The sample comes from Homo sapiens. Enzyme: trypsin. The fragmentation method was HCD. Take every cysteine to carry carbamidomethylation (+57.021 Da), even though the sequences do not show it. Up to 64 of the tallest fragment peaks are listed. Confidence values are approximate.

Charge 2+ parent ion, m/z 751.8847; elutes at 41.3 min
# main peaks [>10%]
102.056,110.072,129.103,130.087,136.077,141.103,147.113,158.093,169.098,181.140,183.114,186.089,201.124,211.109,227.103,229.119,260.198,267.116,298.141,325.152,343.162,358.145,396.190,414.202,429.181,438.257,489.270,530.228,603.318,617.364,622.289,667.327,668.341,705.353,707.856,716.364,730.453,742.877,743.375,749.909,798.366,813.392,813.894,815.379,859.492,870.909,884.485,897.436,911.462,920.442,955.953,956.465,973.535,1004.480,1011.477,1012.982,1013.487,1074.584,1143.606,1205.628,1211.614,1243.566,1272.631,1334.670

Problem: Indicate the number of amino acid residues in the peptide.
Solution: Residues: 13.

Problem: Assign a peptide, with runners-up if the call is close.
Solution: APEMTNELKNDLK
Confidence in the match: very strong, 99%

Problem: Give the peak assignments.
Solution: y12^2 at 716.36, internal DL-CO at 201.12, y2 at 260.20, b3 at 298.14, y9 at 1074.58, y1 at 147.11, b2 at 169.10, b11 at 1243.57, a2 at 141.10, prec-NH3^2 at 743.38, y1-H2O at 129.10, internal PE at 227.10, y8 at 973.54, y10 at 1205.63, y11 at 1334.67, y4 at 489.27, y1-NH3 at 130.09, prec-H2O^2 at 742.88, y6 at 730.45, y5 at 617.36, y12-NH3^2 at 707.86, internal NDL at 343.16, y10^2 at 603.32, y7 at 859.49, E immonium at 102.06, internal DL at 229.12, internal PEM at 358.15, b11^2 at 622.29, b4 at 429.18, b5 at 530.23

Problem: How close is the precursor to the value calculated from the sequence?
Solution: The error is +6.8 ppm, given a calculated m/z of 751.8796.

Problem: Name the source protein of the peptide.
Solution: Deoxynucleotidyltransferase terminal-interacting protein 2 (DNTTIP2, Q5QJE6), residues 650 to 662.